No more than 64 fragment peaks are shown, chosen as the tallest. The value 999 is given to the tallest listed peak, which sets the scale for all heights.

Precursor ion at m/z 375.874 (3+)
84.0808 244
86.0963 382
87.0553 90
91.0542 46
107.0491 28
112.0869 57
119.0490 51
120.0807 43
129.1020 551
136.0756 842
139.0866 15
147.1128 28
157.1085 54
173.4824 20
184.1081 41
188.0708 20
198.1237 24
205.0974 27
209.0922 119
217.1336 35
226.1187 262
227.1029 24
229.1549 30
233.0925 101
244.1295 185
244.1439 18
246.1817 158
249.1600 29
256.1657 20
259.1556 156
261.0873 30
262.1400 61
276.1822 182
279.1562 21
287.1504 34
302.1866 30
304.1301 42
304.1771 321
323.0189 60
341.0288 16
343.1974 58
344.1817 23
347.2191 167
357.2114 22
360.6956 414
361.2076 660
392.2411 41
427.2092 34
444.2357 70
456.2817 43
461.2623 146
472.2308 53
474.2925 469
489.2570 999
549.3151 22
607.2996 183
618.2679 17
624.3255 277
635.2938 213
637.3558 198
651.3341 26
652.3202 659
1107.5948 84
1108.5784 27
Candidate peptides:
1. RFANYIDKV	0.99
Chemical formula: C52H80N14O14 | Monoisotopic mass: 1124.5978 Da | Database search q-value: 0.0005 | Protein's organism: Homo sapiens | Observed mass: 1124.600 Da | Order not fixed by the main ion series: R1-F2, A3-N4, K8-V9
Explained peaks: 489.26 -> b4; 136.08 -> imm Y; 361.21 -> y3; 652.32 -> b5; 474.29 -> y4; 86.10 -> imm L/I; 304.18 -> b2; 624.33 -> a5; 84.08 -> imm K-NH3; 635.29 -> b5-NH3; 637.36 -> y5; 244.13 -> int. DK; 276.18 -> a2; 347.22 -> a3; 246.18 -> y2; 461.26 -> a4; 87.06 -> imm N; 343.20 -> y3-H2O; 112.09 -> imm R-NH3; 472.23 -> b4-NH3; 456.28 -> y4-H2O; 120.08 -> imm F; 287.15 -> b2-NH3; 229.15 -> y2-NH3; 344.18 -> y3-NH3; 357.21 -> int. IDK

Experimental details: The sample derives from Homo sapiens. Sample details: run type: fraction series; strain: SK-N-MC expressing HLA-A*02:01; material: cells; health: Ewing sarcoma; treatment: untreated; extract: HLA class I peptides (bb7.2 immunoprecipitation); fraction: 10. The peptides were measured without protease digestion. Instrument for these spectra: Orbitrap Fusion.